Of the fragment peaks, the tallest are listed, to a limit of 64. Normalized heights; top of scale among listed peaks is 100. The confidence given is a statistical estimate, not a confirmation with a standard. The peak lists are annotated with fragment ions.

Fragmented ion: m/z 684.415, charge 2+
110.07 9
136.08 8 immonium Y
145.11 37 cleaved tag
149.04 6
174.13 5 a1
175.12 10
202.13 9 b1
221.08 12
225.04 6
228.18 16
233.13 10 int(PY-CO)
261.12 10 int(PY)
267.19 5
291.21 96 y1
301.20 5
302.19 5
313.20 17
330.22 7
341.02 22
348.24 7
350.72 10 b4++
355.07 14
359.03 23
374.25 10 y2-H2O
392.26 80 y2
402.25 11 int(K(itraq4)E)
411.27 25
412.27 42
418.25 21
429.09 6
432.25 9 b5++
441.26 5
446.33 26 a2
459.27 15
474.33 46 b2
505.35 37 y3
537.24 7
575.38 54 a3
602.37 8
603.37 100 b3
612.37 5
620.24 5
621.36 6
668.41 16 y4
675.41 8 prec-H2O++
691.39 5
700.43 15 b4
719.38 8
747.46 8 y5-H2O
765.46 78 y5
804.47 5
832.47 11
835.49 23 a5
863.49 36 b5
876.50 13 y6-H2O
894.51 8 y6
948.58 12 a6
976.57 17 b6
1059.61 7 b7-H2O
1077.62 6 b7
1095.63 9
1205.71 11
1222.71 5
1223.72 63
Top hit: (itraq4)-GK(itraq4)EPYLTK(itraq4)
Chance of being right: 99%
Formula: C55[13C]9H106N13[15N]3O16
Protein match: Izumo sperm-egg fusion protein 1 (Izumo1, Q9D9J7)
Species: Mus musculus
Order taken from the database: none

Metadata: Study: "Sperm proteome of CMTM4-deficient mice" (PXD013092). organism=Mus musculus. Recorded for this sample: material: sperm; itraq mix: Cmtm4 knockout and wild type. Protein cleavage by trypsin. The mass spectrometer used for acquisition was Q Exactive.